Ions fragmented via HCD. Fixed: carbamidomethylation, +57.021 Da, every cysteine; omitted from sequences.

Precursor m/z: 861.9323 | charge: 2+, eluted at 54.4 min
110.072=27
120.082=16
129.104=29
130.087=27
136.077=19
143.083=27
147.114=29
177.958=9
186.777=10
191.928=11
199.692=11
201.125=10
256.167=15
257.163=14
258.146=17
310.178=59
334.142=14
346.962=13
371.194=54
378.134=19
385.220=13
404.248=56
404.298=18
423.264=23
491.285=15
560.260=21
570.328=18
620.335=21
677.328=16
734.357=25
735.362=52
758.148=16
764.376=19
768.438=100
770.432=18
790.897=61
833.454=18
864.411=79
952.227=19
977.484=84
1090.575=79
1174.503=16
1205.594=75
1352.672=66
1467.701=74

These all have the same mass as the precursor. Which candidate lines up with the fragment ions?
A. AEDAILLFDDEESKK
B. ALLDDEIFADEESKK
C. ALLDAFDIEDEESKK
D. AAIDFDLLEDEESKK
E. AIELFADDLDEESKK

Choice D (AAIDFDLLEDEESKK). Count the b and y ions that match: 4 for A, 4 for B, 6 for C, 15 for D and 4 for E.

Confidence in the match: firm, 99%
Fragment matches: {"immonium F": 120.08, "y1-H2O": 129.10, "y1-NH3": 130.09, "b2": 143.08, "y1": 147.11, "b3": 256.17, "b4": 371.19, "int(DFD)": 378.13, "y4": 491.29, "y5": 620.34, "y12 2+": 734.36, "y6": 735.36, "y13 2+": 790.90, "y7": 864.41, "y8": 977.48, "y9": 1090.58, "y10": 1205.59, "y11": 1352.67, "y12": 1467.70}